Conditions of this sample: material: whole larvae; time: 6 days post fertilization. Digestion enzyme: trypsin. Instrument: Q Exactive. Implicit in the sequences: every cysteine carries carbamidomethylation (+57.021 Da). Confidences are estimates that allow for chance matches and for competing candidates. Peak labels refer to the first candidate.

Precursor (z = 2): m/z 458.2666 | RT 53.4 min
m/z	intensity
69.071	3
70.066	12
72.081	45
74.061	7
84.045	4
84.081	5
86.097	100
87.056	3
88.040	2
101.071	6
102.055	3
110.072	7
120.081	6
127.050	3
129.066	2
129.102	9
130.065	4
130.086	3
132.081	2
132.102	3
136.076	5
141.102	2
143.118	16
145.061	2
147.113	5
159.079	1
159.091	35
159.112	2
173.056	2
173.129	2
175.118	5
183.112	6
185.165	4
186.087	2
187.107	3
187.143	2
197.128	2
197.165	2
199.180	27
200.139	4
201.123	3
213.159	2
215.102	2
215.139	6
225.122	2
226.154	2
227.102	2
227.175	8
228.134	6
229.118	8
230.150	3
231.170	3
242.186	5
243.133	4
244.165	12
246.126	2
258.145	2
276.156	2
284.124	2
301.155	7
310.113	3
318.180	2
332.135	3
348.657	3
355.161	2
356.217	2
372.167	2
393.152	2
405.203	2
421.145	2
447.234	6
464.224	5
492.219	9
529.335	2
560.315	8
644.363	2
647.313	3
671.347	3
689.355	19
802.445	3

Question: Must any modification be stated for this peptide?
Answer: No, none to report.

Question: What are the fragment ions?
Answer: 175.118 is y1, 447.234 is y4, 560.315 is y5, 689.355 is y6, 802.445 is y7, 227.175 is b2, 356.217 is b3, 671.347 is y6-H2O, 199.180 is a2, 84.045 is Imm-E-H2O, 86.097 is Imm-L/I, 101.071 is Imm-Q, 102.055 is Imm-E

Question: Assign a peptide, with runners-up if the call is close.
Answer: IIELGQSR
Match confidence: high, 95%
Alternative assignments: n/a

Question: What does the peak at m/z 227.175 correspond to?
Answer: The peak at m/z 227.175 is the ion b2, which here means the first 2 residues (II), charge 1+.